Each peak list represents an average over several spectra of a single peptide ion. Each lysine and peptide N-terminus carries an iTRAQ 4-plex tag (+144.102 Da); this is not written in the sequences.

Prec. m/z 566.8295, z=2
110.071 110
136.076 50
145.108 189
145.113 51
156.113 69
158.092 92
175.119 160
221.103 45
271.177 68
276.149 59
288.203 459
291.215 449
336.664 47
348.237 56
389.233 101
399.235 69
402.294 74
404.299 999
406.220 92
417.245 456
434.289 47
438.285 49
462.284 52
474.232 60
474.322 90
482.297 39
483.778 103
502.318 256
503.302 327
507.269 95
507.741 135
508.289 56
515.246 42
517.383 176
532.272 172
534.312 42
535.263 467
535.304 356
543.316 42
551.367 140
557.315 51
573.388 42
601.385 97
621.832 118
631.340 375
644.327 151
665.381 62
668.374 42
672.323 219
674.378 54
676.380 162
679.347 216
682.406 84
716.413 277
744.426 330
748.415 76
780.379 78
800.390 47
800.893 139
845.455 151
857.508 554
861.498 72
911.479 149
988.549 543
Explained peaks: 145.11 -> cleaved tag | 158.09 -> y1-NH3 | 175.12 -> y1 | 271.18 -> y2-NH3 | 276.15 -> b1 | 288.20 -> y2 | 389.23 -> b2 | 399.24 -> y3-H2O | 417.25 -> y3 | 474.32 -> a3 | 502.32 -> b3 | 515.25 -> y4-NH3 | 532.27 -> y4 | 573.39 -> a4 | 601.39 -> b4 | 631.34 -> y5 | 716.41 -> b5 | 744.43 -> y6 | 845.46 -> b6 | 857.51 -> y7
Plausible peptides:
1) MLLVDELR 99%
Modified residues: only the fixed ones
Chemical formula: C47[13C]3H89N12[15N]O14S
Bond coverage: 7 of 7
Order taken from the database: none

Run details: The biological source of the sample is Plasmodium falciparum. MS2 fragmentation method: HCD.